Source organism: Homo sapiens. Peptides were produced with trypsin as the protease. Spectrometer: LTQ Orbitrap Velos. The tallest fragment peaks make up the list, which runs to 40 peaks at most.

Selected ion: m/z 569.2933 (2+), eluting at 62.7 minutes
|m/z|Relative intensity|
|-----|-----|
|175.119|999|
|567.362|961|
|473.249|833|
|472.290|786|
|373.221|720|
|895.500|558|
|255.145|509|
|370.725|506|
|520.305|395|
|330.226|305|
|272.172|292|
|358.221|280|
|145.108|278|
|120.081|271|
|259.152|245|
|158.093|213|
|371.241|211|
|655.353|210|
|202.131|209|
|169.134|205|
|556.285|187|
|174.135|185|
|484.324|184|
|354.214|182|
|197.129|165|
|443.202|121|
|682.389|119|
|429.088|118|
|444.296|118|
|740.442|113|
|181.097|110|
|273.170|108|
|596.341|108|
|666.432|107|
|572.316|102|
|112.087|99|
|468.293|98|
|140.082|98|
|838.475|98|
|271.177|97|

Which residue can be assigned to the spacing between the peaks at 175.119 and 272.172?
Gap 97.053: proline (P), residue mass 97.053.

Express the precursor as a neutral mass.
1136.572 Da, i.e. (m/z − 1.00728) × 2.

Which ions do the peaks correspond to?
y1 (175.119), y2 (272.172), b1 (202.131), b2 (259.152), b3 (358.221), b4 (473.249), b5 (572.316), y1-NH3 (158.093), y2-NH3 (255.145), y4-H3PO4 (468.293), y5-H3PO4 (567.362), y6-H3PO4 (682.389), y8-H3PO4 (838.475), b6-H3PO4 (655.353), a1 (174.135), a3 (330.226), precursor-H3PO4^2 (520.305), imm(R-NH3) (112.087), cleaved tag (145.108), y2 iso1 (273.170)

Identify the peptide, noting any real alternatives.
[iTRAQ4plex]-GGVDVT[Phospho]LPR (prob. 99%)

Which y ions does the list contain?
y1 and y2.

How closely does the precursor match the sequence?
From the calculated m/z, 569.2929, an error of +0.7 ppm follows.

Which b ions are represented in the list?
b1, b2, b3, b4 and b5.

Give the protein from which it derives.
Neuroblast differentiation-associated protein AHNAK (AHNAK, Q09666), residues 585 to 593.